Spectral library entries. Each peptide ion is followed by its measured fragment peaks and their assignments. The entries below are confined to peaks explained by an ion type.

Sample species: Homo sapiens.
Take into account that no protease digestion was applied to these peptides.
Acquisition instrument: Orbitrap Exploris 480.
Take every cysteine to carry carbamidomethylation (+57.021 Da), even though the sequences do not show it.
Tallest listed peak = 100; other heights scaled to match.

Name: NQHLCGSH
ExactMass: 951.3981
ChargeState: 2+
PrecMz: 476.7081
mz: [110.07,156.08,225.10,226.08,243.11,251.15,300.13,355.66,362.16,363.14,380.17,410.68,411.18,419.69,442.15,460.16,467.70,468.19,493.25,555.23,573.25,692.29,710.31,779.32,780.32,797.34]
relInt: [98,100,8,28,37,9,18,64,16,11,32,18,28,7,9,60,11,63,13,16,69,9,99,11,7,16]
assignment: ["Imm-H","y1","b2-H2O","b2-NH3","b2","int(HL)","y3","b6^2","b3-H2O","b3-NH3","b3","y7-H2O^2","y7-NH3^2","y7^2","y4-H2O","y4","p-H2O^2","p-NH3^2","b4","y5-H2O","y5","b6-H2O","b6","b7-H2O","b7-NH3","b7"]
Conf.: high

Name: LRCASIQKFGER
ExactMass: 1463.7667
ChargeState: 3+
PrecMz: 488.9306
mz: [101.07,120.08,175.12,294.65,310.16,318.68,361.18,373.70,374.19,482.93,483.26,501.26,508.25,552.81,570.28,588.29,636.35,673.38,701.38,747.38,764.41,801.45,829.43]
relInt: [27,8,16,12,7,11,34,14,18,10,56,7,100,9,15,65,78,29,67,17,35,9,46]
assignment: ["Imm-Q","Imm-F","y1","b5^2","y5-NH3^2","y5^2","y3","y6-H2O^2","y6-NH3^2","p-H2O^3","p-NH3^3","b4","y4","b9^2","b5-H2O","b5","y5","a6","b6","y6-NH3","y6","a7","b7"]
Conf.: high

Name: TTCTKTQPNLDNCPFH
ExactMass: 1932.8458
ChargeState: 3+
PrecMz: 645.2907
mz: [101.07,110.07,133.04,156.08,175.11,203.10,212.10,262.09,400.20,557.24,560.23,674.27,786.37,789.30,803.37,821.38,857.87,866.39,902.38,916.90,1016.43,1032.48,1113.48]
relInt: [11,24,38,67,100,72,23,15,50,47,18,39,27,66,18,34,30,80,35,11,15,12,56]
assignment: ["Imm-Q","Imm-H","Imm-C(cam)","y1","a2","b2","int(PN)","int(TC)","y3","y9^2","y4","y5","y13^2","y6","b7-H2O","b7","y14-NH3^2","y14^2","y7","y15^2","y8","b9","y9"]
Conf.: high